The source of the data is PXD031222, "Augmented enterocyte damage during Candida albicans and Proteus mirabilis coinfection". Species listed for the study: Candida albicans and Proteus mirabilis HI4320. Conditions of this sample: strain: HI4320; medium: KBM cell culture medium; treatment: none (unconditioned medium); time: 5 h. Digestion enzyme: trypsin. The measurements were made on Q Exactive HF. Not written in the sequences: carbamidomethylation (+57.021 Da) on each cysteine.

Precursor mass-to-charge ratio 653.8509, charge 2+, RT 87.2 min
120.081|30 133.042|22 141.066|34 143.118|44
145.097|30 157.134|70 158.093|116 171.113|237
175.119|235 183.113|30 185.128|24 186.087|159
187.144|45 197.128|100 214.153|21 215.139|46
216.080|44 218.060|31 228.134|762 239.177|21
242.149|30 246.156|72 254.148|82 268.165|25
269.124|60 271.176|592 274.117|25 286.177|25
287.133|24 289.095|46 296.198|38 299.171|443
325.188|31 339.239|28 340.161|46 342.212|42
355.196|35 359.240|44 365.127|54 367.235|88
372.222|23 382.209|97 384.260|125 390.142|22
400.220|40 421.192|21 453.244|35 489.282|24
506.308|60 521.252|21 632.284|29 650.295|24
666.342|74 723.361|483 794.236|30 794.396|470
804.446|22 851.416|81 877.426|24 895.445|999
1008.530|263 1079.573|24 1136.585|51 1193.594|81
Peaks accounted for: 175.119 y1, 246.156 y2, 359.240 y3, 506.308 y4, 666.342 y5, 723.361 y6, 794.396 y7, 895.445 y8, 1008.530 y9, 1079.573 y10, 1136.585 y11, 171.113 b2, 228.134 b3, 299.171 b4, 158.093 y1-17, 342.212 y3-17, 489.282 y4-17, 877.426 y8-18, 143.118 a2, 271.176 a4, 157.134 internal-AI-28, 185.128 internal-AI, 186.087 internal-GGA, 187.144 internal-IT-28, 197.128 internal-IT-18, 215.139 internal-IT, 218.060 internal-GC, 242.149 internal-GAI, 268.165 internal-AIT-18, 286.177 internal-AIT, 289.095 internal-AGC, 365.127 internal-GCF, 390.142 internal-TAGC, 421.192 internal-CFL, 120.081 imm(F), 133.042 imm(C(cam))
Peptide call: LGGAITAGCFLAR (99%)
Modified residues: only the fixed ones
Monoisotopic mass: 1305.6863 Da
Mass error: +0.7 ppm
Backbone bonds with an ion: 11 of 12
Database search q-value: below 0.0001
Protein: Probable cytosol aminopeptidase (pepA, B4F2N1)
Position in protein: 443-455
Protein's organism: Proteus mirabilis